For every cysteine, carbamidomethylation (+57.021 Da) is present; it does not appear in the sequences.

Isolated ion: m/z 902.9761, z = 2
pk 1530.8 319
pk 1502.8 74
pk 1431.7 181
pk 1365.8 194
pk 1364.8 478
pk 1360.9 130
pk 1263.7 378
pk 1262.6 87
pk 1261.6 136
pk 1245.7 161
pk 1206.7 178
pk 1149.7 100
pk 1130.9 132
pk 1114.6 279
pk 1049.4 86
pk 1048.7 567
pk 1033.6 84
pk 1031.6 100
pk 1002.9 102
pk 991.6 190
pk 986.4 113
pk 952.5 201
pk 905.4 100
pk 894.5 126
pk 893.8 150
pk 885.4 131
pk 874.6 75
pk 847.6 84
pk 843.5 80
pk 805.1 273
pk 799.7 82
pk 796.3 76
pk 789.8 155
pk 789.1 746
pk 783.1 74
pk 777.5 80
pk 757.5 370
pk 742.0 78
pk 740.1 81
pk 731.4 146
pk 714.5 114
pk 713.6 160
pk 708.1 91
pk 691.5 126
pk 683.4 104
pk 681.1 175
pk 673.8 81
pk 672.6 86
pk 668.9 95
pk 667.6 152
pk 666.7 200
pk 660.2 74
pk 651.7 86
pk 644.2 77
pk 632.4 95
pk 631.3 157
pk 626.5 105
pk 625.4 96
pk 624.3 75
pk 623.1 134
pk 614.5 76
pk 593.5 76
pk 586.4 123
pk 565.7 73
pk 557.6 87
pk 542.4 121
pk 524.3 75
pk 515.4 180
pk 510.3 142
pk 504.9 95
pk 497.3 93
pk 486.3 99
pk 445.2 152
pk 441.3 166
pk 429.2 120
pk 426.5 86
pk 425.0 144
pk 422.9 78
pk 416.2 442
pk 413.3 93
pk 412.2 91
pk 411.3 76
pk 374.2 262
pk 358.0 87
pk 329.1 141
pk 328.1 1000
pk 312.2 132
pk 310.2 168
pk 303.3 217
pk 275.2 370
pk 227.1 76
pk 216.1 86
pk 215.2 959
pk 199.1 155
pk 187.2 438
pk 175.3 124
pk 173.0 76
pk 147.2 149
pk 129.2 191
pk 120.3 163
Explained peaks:
ion	m/z
y1 +K	147.2
y3 +GA	275.2
y4 +V	374.2
y7 +FVA	691.5
y14 2+	731.4
y15 2+ +D	789.1
b5	586.4
b7 +RT	843.5
b10 +AAE	1114.6
b11 +F	1261.6
b13 +VA	1431.7
b14 +V	1530.8
y9-NH3	874.6
a14	1502.8
y5 or a4	445.2
precursor-H2O 2+	893.8
b11 M+1	1262.6
Leading candidate: IDDELRTAAEFVAVGAK - 99%
Elemental formula: C79H129N21O27
Calculated monoisotopic mass: 1803.9367 Da
Mass error: +0.5 ppm
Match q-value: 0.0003
Precursor neutral mass: 1803.938 Da

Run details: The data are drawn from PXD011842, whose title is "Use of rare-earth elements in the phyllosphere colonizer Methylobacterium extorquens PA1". The analysed material came from Methylorubrum extorquens PA1. Cells lysed in 8 M urea by sonication, reduced with TCEP, alkylated with iodoacetamide, trypsin-digested, C18-desalted; nanoLC on a 50 cm EASY-Spray C18 column, Orbitrap Fusion DDA top-speed with HCD and ion-trap MS2. Conditions of this sample: strain: PA1; material: bacterial cells. Digestion protease: trypsin. For these measurements the instrument was Orbitrap Fusion and fragmentation was done by HCD. Low-resolution MS/MS; allow 0.5 m/z on fragment masses.